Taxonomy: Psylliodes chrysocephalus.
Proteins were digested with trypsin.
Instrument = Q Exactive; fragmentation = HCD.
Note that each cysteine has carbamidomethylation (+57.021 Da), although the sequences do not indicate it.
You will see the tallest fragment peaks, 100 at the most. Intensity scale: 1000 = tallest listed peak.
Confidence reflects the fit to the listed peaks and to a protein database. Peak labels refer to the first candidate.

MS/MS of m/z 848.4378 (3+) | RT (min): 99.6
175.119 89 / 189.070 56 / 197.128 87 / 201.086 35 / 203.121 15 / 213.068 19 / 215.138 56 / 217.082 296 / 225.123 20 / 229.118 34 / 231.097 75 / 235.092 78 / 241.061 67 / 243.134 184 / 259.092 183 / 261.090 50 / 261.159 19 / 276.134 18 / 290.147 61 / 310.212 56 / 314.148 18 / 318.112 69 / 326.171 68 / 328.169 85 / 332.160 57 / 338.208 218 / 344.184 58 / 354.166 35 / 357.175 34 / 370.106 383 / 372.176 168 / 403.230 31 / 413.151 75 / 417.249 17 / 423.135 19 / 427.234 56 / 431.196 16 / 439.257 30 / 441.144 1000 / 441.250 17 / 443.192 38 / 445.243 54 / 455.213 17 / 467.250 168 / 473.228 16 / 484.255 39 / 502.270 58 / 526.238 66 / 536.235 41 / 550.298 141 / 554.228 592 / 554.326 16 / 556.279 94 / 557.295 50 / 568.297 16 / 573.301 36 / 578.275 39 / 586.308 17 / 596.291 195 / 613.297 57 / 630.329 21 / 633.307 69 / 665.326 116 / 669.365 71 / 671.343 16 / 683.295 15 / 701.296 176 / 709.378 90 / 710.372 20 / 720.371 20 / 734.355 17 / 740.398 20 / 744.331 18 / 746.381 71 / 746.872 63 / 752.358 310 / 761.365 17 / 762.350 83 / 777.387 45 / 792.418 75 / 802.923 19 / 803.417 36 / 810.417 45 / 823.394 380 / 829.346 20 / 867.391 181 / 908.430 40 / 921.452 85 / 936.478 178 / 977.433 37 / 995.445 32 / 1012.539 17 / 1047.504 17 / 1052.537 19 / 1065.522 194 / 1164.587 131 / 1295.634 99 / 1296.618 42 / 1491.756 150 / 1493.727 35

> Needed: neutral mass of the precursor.
The expression (m/z − 1.00728) × 3 evaluates to 2542.292 Da.

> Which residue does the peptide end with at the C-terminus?
Arginine, symbol R.

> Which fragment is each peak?
y1 175.12
a2 197.13
b2 225.12
y2 290.15
a3 310.21
internal ELT-H2O 326.17
internal PVM 328.17
b3 338.21
internal ELT 344.18
internal LEE-H2O 354.17
internal LEE 372.18
y3 403.23
internal PVMV 427.23
a4 439.26
b4 467.25
internal EELT 473.23
y4 550.30
internal PVMVE 556.28
a5 568.30
b5 596.29
y5 665.33
internal PVMVEL 669.37
b6 709.38
y13++ 746.38
y6 752.36
b7-H2O 792.42
y14++ 802.92
b7 810.42
y7 823.39
b8-H2O 921.45
y8 936.48
y9-H2O 1047.50
y9 1065.52
y10 1164.59
y11 1295.63
y13 1491.76

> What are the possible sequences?
(pyro)-QLLEELTELPVMVELASDFLDR (confidence 0.99)